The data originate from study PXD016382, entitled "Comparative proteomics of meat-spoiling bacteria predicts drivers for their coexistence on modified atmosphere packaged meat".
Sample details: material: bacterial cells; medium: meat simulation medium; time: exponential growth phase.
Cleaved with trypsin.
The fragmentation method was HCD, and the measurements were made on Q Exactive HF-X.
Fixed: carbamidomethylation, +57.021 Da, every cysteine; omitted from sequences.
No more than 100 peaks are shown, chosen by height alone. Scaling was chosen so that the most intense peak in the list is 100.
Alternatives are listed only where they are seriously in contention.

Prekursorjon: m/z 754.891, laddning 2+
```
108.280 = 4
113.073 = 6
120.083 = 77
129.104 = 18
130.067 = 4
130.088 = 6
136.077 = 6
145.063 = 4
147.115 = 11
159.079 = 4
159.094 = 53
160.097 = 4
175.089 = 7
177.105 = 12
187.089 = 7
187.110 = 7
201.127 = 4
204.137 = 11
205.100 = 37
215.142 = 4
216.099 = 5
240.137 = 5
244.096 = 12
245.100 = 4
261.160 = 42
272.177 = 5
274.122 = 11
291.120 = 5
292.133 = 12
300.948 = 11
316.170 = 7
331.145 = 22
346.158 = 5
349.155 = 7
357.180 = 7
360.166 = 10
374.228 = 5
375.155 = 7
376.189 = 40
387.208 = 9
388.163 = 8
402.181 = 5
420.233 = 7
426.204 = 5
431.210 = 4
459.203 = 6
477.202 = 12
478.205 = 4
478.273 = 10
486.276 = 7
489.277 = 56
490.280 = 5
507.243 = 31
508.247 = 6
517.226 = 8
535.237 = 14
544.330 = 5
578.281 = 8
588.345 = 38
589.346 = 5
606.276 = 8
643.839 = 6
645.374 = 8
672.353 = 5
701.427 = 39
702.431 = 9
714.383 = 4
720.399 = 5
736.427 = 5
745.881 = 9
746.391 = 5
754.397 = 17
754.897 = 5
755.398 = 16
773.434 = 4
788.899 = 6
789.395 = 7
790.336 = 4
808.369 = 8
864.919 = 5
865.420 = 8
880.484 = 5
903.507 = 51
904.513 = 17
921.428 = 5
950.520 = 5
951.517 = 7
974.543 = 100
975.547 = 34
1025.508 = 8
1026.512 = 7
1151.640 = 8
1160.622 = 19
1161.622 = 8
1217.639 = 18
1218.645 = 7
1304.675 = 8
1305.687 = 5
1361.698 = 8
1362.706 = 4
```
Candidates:
1. FGSGWAW(+15.99)LVLDGGK (0.90)
Mods: oxidation on W7 | Chemical formula: C72H101N17O19 | Calculated monoisotopic mass: 1507.7460 Da | Precursor neutral mass: 1507.767 Da | Residues the ladder does not order: none
What each peak is:
120.083: imm F
129.104: y1-H2O
130.088: y1-NH3
145.063: int. GS
147.115: y1
159.094: imm W
160.097: imm W iso1
177.105: a2
187.089: b2-H2O
187.110: y2-NH3
204.137: y2
205.100: b2
261.160: y3
274.122: b3-H2O
292.133: b3
316.170: int. W(+15.99)L
331.145: b4-H2O
349.155: b4
376.189: y4
387.208: int. AW(+15.99)L
388.163: int. GSGW
402.181: int. SGWA
486.276: int. AW(+15.99)LV
489.277: y5
490.280: y5 iso1
507.243: a5
508.247: a5 iso1
517.226: b5-H2O
535.237: b5
578.281: a6
588.345: y6
589.346: y6 iso1
606.276: b6
643.839: y12-H2O++
672.353: y13-H2O++
701.427: y7
702.431: y7 iso1
745.881: p-H2O++
790.336: b7-H2O
903.507: y8
904.513: y8 iso1
921.428: b8
974.543: y9
975.547: y9 iso1
1160.622: y10
1161.622: y10 iso1
1217.639: y11
1218.645: y11 iso1
1304.675: y12
1305.687: y12 iso1
1361.698: y13
1362.706: y13 iso1